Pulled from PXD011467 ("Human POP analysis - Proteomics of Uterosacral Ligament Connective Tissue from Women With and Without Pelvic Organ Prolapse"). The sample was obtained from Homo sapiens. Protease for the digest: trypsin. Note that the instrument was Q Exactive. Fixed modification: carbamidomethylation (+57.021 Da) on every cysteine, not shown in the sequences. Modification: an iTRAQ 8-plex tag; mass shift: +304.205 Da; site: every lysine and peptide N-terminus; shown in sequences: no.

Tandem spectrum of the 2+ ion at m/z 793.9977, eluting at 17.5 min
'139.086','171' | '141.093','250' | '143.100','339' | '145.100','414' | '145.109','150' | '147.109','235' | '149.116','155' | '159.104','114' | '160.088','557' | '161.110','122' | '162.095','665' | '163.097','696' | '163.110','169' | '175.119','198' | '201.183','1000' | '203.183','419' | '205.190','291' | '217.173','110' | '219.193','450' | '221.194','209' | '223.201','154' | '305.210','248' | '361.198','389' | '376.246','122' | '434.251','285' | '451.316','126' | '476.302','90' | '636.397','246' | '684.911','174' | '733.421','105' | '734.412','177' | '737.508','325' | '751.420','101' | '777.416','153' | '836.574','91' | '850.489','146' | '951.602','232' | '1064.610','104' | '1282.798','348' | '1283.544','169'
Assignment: KVDAGGK, probable
Modifications: only the fixed ones | Chemical formula: C49[13C]21H123N18[15N]3O19 | Mass error: -7.0 ppm | Explained intensity: 14% | Bonds covered: 4 of 6 | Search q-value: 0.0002 | Protein: Large ribosomal subunit protein eL6 (RPL6, Q02878) | Position in protein: 20-26 | Measured neutral mass: 1585.981 Da
Identified fragments:
cleaved tag 305.210
y1 451.316
y4 636.397
b1 737.508
y5 751.420
b2 836.574
y6 850.489
b3 951.602